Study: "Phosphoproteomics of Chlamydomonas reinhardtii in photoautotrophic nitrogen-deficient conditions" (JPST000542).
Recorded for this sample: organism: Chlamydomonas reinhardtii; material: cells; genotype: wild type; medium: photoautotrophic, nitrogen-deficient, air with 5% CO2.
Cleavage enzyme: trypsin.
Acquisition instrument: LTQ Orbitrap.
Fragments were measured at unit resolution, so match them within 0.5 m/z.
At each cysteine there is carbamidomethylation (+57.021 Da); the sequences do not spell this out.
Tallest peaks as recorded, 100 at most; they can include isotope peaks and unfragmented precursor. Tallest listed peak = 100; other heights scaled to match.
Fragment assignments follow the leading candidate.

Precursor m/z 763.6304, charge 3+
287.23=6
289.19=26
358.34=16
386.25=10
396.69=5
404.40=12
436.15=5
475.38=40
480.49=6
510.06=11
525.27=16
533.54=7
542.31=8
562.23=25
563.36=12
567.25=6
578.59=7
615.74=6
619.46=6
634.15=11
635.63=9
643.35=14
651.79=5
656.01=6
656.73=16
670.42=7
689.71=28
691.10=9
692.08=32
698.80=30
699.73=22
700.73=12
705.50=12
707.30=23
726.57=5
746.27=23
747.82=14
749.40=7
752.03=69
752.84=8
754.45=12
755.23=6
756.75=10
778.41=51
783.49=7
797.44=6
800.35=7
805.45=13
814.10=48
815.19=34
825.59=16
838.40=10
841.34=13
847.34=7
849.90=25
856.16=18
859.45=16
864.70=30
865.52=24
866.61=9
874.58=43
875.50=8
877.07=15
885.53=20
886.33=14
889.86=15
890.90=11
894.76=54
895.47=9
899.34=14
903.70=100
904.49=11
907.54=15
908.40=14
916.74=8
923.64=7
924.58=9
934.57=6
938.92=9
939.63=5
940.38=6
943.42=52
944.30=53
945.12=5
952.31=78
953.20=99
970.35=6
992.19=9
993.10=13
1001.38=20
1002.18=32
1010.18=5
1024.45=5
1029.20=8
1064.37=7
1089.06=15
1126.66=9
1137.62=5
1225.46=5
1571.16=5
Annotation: y3 +GGR = 289.19, y4 +D = 404.40, y5 +A = 475.38, y6 +S = 562.23, y8 +DT = 778.41, y9 +E = 907.54, y16²⁺ = 874.58, y19²⁺ +VGV = 1002.18, b3 +DGN = 287.23, b6 +VGV = 542.31, b13²⁺ = 692.08, b14²⁺ +E = 756.75, b15²⁺ +D = 814.10, b16²⁺ +T = 864.70, b18²⁺ +SA = 943.42, y11-H2O²⁺ = 567.25, y16-H3PO4²⁺ = 825.59, y18-H3PO4²⁺ = 903.70, y19-H3PO4²⁺ = 953.20, y20-H3PO4²⁺ = 1010.18, b6-NH3 = 525.27, b10-NH3 = 1064.37, b12-H3PO4²⁺ = 578.59, b14-H3PO4²⁺ = 707.30, b18-H3PO4²⁺ = 894.76, b4 or y4-H2O = 386.25, b9 or y18²⁺ = 952.31, y6 13C = 563.36
Peptide candidates: {"DGNVGVS(+79.97)DKEGDEEDTSADGGR": "80%", "DGNVGVSDKEGDEEDT(+79.97)SADGGR": "15%"}
Localization is not certain.
Neutral mass: 2287.869 Da